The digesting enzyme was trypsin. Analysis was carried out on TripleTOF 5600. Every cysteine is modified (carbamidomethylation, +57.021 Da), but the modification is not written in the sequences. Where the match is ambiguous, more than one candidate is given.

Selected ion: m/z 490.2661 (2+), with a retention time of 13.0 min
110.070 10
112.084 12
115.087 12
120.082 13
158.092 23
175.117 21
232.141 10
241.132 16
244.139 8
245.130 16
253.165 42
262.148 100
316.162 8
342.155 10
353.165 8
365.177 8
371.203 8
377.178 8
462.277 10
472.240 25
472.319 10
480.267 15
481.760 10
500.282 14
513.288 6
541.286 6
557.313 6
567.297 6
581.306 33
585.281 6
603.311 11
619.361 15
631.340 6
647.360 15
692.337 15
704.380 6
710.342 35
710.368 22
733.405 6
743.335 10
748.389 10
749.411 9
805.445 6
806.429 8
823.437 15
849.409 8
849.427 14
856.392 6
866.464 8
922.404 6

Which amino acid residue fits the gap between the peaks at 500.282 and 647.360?
Difference 147.078, in line with phenylalanine (F) (residue mass 147.068).

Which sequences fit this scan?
{"LRETFTGR": "90%"}

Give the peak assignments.
120.082 F immonium, 158.092 y(1)-NH3, 175.117 y(1), 232.141 y(2), 253.165 b(2)-NH3, 316.162 y(3)-NH3, 481.760 p-NH3²⁺, 500.282 b(4), 581.306 y(5), 647.360 b(5), 692.337 y(6)-H2O, 710.342 y(6), 748.389 b(6), 849.427 y(7)-NH3, 866.464 y(7)

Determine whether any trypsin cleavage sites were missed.
1, namely after R2.

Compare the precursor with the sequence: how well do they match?
The computed m/z is 490.2696; the error is therefore -7.2 ppm.

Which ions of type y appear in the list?
y1, y2, y5, y6 and y7.

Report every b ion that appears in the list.
b4, b5 and b6.